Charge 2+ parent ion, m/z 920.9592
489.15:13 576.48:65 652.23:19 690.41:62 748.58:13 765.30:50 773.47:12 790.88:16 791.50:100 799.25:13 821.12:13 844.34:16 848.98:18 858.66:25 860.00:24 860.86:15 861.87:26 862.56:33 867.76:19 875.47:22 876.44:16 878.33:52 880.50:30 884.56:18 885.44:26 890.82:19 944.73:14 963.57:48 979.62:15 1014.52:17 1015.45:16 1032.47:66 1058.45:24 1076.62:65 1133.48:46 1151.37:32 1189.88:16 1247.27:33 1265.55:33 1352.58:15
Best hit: [Carbamidomethyl]-TDSGAYILTATNPGGFAK (0.40); another sequence or form (0.60)
Ions assigned: y6 at 576.48, y7 at 690.41, y8 at 791.50, y9 at 862.56, y10 at 963.57, y11 at 1076.62, y12 at 1189.88, y13 at 1352.58, b5 at 489.15, b6 at 652.23, b7 at 765.30, b8 at 878.33, b9 at 979.62, b11 at 1151.37, b12 at 1265.55, y8-H2O at 773.47, b10-H2O at 1032.47

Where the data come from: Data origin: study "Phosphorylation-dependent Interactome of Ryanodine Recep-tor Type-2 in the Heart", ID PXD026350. The specimen is from Mus musculus. Experimental condition: material: heart ventricle lysate; treatment: anti-RyR2 antibody. Enzyme used for proteolysis: trypsin. Which instrument and fragmentation? LTQ Orbitrap Discovery and CID. Expect fragment mass errors of up to 0.5 m/z.